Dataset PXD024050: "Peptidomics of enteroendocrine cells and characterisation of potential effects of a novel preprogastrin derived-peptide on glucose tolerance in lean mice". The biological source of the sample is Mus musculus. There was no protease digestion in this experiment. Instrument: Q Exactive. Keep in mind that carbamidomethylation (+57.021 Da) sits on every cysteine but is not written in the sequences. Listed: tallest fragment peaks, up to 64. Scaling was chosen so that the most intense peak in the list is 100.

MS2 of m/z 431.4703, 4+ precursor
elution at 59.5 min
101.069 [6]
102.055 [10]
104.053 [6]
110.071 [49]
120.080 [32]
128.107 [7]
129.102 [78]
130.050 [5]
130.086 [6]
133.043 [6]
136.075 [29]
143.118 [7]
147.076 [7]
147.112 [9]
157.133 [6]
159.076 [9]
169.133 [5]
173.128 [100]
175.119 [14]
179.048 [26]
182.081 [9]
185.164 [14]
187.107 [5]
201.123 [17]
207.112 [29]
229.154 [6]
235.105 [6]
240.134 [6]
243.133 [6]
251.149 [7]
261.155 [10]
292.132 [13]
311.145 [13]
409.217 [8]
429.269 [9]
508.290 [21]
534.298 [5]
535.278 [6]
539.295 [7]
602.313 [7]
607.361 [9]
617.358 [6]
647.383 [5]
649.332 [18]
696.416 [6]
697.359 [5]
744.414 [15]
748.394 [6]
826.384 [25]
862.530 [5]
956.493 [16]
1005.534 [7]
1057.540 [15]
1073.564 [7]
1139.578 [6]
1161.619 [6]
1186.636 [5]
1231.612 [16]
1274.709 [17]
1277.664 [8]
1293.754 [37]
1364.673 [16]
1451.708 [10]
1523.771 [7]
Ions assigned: 179.048 (y1), 292.132 (y2), 826.384 (y7), 1364.673 (y12), 1451.708 (y13), 201.123 (b2), 173.128 (a2), 110.071 (Imm-H), 133.043 (Imm-C(cam))
Best match: SIASSSKVHPNSVHIC
Certainty: 90%
Molecular formula: C72H119N23O24S; Precursor error: +0.1 ppm; Intensity explained: 29%; Backbone bonds with an ion: 6 of 15; Species: Mus musculus; Measured neutral mass: 1721.852 Da